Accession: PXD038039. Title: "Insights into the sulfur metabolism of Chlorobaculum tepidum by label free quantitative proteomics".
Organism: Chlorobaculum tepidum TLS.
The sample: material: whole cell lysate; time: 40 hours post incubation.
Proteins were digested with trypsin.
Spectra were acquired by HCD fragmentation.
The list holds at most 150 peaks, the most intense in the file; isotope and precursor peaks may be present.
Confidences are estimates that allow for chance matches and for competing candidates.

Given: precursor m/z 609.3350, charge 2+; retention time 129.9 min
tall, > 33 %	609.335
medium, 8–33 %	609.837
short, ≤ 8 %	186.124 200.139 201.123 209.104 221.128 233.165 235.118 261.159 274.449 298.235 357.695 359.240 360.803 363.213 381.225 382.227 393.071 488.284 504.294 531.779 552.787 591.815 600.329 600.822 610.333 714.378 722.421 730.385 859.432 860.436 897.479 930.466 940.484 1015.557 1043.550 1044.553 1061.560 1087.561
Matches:
#1 LFSRPEEALR: confident
Formula: C54H88N16O16
Calculated mass: 1216.6564 Da
Error: -0.8 ppm
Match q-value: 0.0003
Source protein: Thioredoxin (CT1215, Q8KD40)
Species: Chlorobaculum tepidum
Termini: one end was not made by the enzyme
Residues whose order the peaks leave open: S3-R4, P5-E6
What each peak is:
y3	359.240
y4	488.284
y6	714.378
y6²⁺	357.695
y9²⁺	552.787
b2	261.159
b4	504.294
b6	730.385
b7	859.432
b8	930.466
b9	1043.550
y8-NH3	940.484
y9-NH3	1087.561
a2	233.165
a9	1015.557
p-H2O²⁺	600.329
p-NH3²⁺	600.822
p²⁺	609.335
p²⁺ M+1	609.837
p²⁺ M+2	610.333
b7 M+1	860.436
b9 M+1	1044.553